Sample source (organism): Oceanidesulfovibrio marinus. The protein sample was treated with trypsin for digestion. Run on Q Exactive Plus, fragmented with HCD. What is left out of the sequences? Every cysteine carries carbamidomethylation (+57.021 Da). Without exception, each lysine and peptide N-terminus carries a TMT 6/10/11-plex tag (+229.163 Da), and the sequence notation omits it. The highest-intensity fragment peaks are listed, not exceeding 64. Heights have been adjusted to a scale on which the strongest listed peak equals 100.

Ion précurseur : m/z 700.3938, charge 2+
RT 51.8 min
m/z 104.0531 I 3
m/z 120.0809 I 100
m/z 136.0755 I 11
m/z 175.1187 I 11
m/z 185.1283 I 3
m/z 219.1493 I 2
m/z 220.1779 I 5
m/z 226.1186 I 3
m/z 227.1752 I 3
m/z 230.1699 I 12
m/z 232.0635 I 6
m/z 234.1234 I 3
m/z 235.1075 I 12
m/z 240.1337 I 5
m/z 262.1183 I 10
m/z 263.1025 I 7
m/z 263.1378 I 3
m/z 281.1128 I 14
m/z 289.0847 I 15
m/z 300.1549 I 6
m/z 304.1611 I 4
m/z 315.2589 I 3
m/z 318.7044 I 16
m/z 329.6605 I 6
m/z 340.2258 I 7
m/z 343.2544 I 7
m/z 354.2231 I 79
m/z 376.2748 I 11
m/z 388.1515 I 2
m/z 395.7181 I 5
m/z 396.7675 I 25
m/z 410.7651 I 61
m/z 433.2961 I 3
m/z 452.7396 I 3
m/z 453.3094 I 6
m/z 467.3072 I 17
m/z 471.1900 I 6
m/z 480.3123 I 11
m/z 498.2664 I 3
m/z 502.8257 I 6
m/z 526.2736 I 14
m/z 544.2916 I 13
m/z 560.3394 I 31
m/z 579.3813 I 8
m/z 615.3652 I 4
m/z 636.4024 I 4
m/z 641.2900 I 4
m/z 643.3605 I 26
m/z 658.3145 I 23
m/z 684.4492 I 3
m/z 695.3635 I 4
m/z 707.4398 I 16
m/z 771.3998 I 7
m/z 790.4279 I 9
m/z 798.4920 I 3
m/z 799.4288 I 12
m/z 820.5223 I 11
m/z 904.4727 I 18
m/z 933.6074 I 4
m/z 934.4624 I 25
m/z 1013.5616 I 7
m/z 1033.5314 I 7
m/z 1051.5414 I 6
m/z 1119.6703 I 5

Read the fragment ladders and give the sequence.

With m/z 700.3938 and charge 2+, the precursor has a neutral mass of 1398.773 Da.

b ions: N-terminus first, starting mass one proton (1.007):
b1 343.2544: +342.2471 = L/I with the terminal +229.16
b2 480.3123: +137.0579 = H
b3 579.3813: +99.0690 = V
b4 636.4024: +57.0211 = G
b5 707.4398: +71.0374 = A
b6 820.5223: +113.0825 = L/I
b7 933.6074: +113.0851 = L/I
b 1119.6703: +186.0629 = a gap that could be W, or A + D, or E + G
From the end of the b ladder to the whole peptide (MH+, less water): 262.10 = a gap that could be D + F, or M + M

Result: LHVGALL<186.0629><262.10>, incomplete where a mass is shown. Mass does not tell L from I, so L stands for either.

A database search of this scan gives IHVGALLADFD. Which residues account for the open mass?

186.0629 Da is AD, whose residues add up to 186.064.
262.10 Da is FD, whose residues add up to 262.095.
Total: 1398.771 Da calculated, 1398.773 Da from the precursor.

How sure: 99%
Fragment annotation:
  120.0809 immonium F
  185.1283 internal AL
  227.1752 internal LL
  230.1699 tag ion
  263.1025 y2-H2O
  281.1128 y2
  300.1549 internal LAD
  315.2589 a1
  343.2544 b1
  354.2231 b5 2+
  410.7651 b6 2+
  467.3072 b7 2+
  480.3123 b2
  502.8257 b8 2+
  560.3394 b9 2+
  579.3813 b3
  636.4024 b4
  707.4398 b5
  820.5223 b6
  933.6074 b7
  1119.6703 b9